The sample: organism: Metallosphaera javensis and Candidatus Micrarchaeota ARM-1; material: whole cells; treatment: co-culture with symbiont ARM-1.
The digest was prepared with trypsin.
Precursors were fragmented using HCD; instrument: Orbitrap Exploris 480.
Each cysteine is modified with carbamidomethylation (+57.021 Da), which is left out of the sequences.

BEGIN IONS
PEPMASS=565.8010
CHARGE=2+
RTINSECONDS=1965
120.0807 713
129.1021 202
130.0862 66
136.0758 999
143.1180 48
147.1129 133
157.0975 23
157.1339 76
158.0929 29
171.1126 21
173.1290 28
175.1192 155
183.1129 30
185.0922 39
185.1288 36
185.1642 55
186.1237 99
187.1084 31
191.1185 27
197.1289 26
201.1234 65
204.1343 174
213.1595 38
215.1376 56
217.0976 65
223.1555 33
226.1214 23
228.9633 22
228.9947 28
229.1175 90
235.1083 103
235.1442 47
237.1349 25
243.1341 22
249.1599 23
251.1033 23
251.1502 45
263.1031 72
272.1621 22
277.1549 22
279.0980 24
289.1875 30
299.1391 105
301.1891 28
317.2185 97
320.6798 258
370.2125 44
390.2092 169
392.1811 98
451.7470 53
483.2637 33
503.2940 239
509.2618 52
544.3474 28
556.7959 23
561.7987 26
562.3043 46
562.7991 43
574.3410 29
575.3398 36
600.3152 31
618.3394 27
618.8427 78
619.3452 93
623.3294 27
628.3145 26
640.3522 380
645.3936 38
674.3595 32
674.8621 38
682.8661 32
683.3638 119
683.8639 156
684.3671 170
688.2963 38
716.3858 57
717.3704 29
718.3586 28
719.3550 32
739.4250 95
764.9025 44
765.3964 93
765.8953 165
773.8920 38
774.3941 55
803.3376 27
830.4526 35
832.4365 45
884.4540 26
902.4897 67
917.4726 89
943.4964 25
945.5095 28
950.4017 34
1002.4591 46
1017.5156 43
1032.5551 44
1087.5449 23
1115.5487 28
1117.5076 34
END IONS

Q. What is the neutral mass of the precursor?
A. Subtract 1.00728 from the m/z and multiply the result by 2: 1129.587 Da.

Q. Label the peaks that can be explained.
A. 175.1192: y1; 390.2092: y4; 503.2940: y5; 640.3522: y6; 320.6798: y6++; 739.4250: y7; 370.2125: y7++; 902.4897: y8; 451.7470: y8++; 1017.5156: y9; 509.2618: y9++; 229.1175: b2; 392.1811: b3; 628.3145: b5; 158.0929: y1-NH3; 623.3294: y6-NH3; 201.1234: a2; 600.3152: a5; 556.7959: precursor-H2O++; 272.1621: int LSA; 136.0758: immonium Y

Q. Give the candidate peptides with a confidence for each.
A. LDYVHLSAGR (confidence 0.99)

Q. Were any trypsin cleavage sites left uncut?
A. Missed cleavages: none.